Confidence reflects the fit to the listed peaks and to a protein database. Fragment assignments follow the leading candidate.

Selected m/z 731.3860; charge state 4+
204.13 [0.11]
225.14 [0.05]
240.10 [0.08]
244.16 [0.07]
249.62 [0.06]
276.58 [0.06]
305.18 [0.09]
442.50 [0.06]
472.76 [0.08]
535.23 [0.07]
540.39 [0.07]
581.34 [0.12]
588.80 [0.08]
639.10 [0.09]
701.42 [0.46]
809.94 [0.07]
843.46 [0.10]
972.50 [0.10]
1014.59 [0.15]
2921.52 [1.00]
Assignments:
- 204.13: y2 +GK
- 305.18: y3 +T
- 701.42: y7
- 1014.59: y10 +GAK(cam)
- 581.34: y11²⁺ +F
- 809.94: y15²⁺
- 588.80: b10²⁺
Peptide candidates:
#1 GFPIKEDFLEQSEQLFGAK(cam)PVSLTGK (confidence 40%)
Precursor neutral mass: 2921.515 Da

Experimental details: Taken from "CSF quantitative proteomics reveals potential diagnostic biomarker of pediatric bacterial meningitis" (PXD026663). The sample under study is from Homo sapiens. Sample conditions: material: cerebrospinal fluid. enzyme=trypsin. Instrument | Q Exactive. The peak lists were processed by MaxQuant, which moves fragments of known charge to their 1+ m/z.